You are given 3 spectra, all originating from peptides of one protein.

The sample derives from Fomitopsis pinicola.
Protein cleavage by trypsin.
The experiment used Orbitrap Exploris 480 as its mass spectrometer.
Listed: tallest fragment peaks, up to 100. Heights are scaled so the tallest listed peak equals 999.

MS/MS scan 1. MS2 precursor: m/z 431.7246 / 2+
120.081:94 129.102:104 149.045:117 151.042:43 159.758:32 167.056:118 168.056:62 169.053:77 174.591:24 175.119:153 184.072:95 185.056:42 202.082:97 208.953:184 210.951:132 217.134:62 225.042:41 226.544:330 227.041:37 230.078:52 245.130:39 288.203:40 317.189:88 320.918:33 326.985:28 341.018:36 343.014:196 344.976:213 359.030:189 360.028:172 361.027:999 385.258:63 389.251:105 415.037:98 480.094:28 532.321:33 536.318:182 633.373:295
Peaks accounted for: [(175.119, "y1"), (288.203, "y2"), (389.251, "y3"), (536.318, "y4"), (633.373, "y5"), (317.189, "y5²⁺"), (230.078, "b2"), (202.082, "a2"), (120.081, "F immonium")]
Leading candidate: NDPFTLR
Confidence: 99%

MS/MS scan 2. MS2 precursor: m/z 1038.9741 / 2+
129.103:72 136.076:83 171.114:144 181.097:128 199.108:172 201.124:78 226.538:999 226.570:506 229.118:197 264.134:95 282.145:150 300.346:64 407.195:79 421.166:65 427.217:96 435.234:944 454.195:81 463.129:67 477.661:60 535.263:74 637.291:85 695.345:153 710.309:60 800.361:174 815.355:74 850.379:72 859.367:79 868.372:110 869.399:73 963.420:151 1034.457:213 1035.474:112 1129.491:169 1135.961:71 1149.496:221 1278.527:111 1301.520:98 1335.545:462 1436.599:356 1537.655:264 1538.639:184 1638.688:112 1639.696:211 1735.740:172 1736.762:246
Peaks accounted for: [(435.234, "y3"), (637.291, "y5"), (800.361, "y6"), (963.420, "y7"), (1034.457, "y8"), (1149.496, "y9"), (1278.527, "y10"), (1335.545, "y11"), (1436.599, "y12"), (1537.655, "y13"), (1638.688, "y14"), (1735.740, "y15"), (868.372, "y15²⁺"), (229.118, "b2"), (859.367, "y15-H2O²⁺"), (201.124, "a2"), (171.114, "internal-PT-CO"), (181.097, "internal-PT-H2O"), (199.108, "internal-PT"), (427.217, "internal-DLPT"), (136.076, "Y immonium"), (1639.696, "y14 M+1")]
Leading candidate: LDLPTTTGEDAYYSDPYR
Confidence: 99%

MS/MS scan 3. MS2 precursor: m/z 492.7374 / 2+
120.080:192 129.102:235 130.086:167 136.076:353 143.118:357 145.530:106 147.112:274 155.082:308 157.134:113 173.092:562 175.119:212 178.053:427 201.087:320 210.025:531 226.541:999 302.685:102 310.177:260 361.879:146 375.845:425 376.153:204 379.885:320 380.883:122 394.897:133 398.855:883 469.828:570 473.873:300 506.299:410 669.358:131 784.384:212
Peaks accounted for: [(147.112, "y1"), (310.177, "y2"), (506.299, "y4"), (669.358, "y5"), (784.384, "y6"), (201.087, "b2"), (129.102, "y1-H2O"), (130.086, "y1-NH3"), (173.092, "a2"), (376.153, "internal-DYP"), (136.076, "Y immonium")]
Leading candidate: AEDYPVYK
Confidence: 99%

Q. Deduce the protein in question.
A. Glucosidase II subunit alpha (FOMPIDRAFT_158335, S8ECS5, Fomitopsis schrenkii).

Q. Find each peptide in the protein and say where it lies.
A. LDLPTTTGEDAYYSDPYR (260-277), AEDYPVYK (455-462), NDPFTLR (815-821).

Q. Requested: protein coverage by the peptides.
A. The protein has 964 residues and they cover 33 of them (3%).